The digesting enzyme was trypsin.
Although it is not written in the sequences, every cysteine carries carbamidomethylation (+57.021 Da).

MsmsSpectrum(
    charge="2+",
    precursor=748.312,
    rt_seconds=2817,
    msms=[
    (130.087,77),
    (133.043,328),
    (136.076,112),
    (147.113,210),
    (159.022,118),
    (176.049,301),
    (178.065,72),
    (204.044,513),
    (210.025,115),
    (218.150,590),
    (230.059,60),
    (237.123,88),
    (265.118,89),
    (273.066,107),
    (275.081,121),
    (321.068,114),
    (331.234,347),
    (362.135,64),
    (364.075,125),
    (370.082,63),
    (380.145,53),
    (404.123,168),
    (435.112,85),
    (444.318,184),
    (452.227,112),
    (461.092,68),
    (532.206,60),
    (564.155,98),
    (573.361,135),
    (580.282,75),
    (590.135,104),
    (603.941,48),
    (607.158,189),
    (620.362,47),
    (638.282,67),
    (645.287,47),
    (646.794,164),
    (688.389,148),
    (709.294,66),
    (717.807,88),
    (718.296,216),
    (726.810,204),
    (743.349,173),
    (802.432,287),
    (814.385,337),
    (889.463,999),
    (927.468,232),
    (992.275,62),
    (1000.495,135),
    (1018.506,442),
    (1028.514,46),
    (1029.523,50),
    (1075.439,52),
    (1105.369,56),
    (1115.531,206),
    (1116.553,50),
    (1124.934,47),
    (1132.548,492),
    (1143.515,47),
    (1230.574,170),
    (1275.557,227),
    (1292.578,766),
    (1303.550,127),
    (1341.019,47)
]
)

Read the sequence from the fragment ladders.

The precursor sits at m/z 748.312 with charge 2+, so the neutral mass is 1494.609 Da.

Start at 19.018 (water plus a proton) and follow the y series from the C-terminus:
y1 147.113: +128.095 = K
y2 218.150: +71.037 = A
y3 331.234: +113.084 = L/I
y4 444.318: +113.084 = L/I
y5 573.361: +129.043 = E
y6 688.389: +115.028 = D
y7 802.432: +114.043 = N
y8 889.463: +87.031 = S
y9 1018.506: +129.043 = E
y10 1132.548: +114.042 = N
y11 1292.578: +160.030 = C(+57.02)
Delta mass, final y ion to intact peptide (MH+): 203.04 = C(+57.02) with the terminal +43.01

The b series is read from the N-terminus and starts from a proton (1.007):
b1 204.044: +203.037 = C(+57.02) with the terminal +43.01
b2 364.075: +160.031 = C(+57.02)
b4 607.158: +243.083 = a gap that fits D + Q, or E + N, or G + W (order open)

Calculated mass 1494.608 Da; matched peptide [+43.0058]-CCNESNDELLAK. Telling L from I takes more than these masses.

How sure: 90%
Ion assignments:
147.11,y1+ +K
218.15,y2+ +A
331.23,y3+ +L
444.32,y4+ +L
573.36,y5+ +E
688.39,y6+ +D
802.43,y7+ +N
889.46,y8+ +S
1018.51,y9+ +E
1132.55,y10+ +N
1292.58,y11+ +C
646.79,y11++
204.04,b1+ +[+43.0058]-C
364.08,b2+ +C
607.16,b4+ +NE
130.09,y1-NH3+
1000.50,y9-H2O+
1115.53,y10-NH3+
1275.56,y11-NH3+
638.28,y11-NH3++
461.09,b3-NH3+
590.14,b4-NH3+
176.05,a1+
275.08,int CN
404.12,int CNE
133.04,imm C(cam)